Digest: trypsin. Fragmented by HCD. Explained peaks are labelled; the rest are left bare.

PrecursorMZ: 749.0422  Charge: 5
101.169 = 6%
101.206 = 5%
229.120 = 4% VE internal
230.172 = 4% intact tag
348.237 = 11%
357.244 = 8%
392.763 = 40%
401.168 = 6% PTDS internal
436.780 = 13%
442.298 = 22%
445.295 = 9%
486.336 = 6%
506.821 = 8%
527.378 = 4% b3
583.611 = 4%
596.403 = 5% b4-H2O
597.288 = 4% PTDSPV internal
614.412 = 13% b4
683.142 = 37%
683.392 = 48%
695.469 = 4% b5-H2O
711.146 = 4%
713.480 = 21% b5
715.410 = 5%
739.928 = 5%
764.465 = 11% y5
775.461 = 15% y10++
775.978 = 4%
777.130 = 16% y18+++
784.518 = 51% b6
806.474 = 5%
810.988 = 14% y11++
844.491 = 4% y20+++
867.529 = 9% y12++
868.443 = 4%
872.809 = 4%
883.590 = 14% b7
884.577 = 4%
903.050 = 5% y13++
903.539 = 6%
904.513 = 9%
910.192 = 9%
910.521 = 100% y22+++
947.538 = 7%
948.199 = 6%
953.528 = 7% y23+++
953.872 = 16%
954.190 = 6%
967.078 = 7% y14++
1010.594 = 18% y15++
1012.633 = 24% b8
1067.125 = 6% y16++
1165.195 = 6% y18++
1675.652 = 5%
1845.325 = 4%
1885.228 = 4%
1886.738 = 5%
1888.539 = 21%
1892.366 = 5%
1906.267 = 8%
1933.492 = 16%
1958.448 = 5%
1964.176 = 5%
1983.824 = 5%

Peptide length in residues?
The peptide has 30 residues.

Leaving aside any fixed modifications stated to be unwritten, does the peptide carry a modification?
Yep: a TMT 6/10/11-plex tag on the N-terminus, a TMT 6/10/11-plex tag on K25 and a TMT 6/10/11-plex tag on K30.

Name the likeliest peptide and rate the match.
[TMT6plex]-AIISVAVEPTDSPVISQALAGEELK[TMT6plex]PGPHK[TMT6plex] (confidence 99%)

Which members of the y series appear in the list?
y5, y10, y11, y12, y13, y14, y15, y16, y18, y20, y22 and y23.

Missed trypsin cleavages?
None present.